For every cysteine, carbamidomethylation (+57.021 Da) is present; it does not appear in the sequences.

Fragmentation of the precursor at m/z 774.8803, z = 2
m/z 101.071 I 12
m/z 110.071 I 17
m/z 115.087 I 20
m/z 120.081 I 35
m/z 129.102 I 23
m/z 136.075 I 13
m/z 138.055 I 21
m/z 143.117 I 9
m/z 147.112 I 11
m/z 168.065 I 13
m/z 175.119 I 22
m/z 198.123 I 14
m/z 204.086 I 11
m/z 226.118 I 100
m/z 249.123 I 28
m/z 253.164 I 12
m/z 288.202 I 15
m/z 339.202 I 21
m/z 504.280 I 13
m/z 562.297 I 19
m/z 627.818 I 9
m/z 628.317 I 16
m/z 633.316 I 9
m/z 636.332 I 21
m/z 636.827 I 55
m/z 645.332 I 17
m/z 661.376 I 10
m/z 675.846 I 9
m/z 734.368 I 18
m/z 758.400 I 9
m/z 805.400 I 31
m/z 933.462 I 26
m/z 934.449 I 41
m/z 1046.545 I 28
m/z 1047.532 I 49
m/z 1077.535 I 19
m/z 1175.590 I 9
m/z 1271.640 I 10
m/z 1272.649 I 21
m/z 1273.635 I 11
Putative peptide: FEPQIQ[Deamidated]ATESEIR
Confidence: favoured
Close rivals: FEPQ[Deamidated]IQATESEIR (outside chance)
These differ only in where the modification sits.
Protein match: Glycerol kinase 2 (GK2, Q14410)
Residues: 487-499
Precursor neutral mass: 1547.746 Da
Ions assigned (best match): 175.119 = y1, 288.202 = y2, 504.280 = y4, 633.316 = y5, 734.368 = y6, 805.400 = y7, 934.449 = y8, 1047.532 = y9, 1175.590 = y10, 1272.649 = y11, 636.827 = y11++, 627.818 = y11-H2O++, 628.317 = y11-NH3++, 249.123 = a2, 198.123 = internal-PQ-CO, 226.118 = internal-PQ, 339.202 = internal-PQI, 101.071 = imm Q, 120.081 = imm F

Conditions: The analysed material came from Homo sapiens. Sample conditions: material: ejaculated spermatozoa. Protein cleavage by trypsin. Ion dissociation was performed by HCD.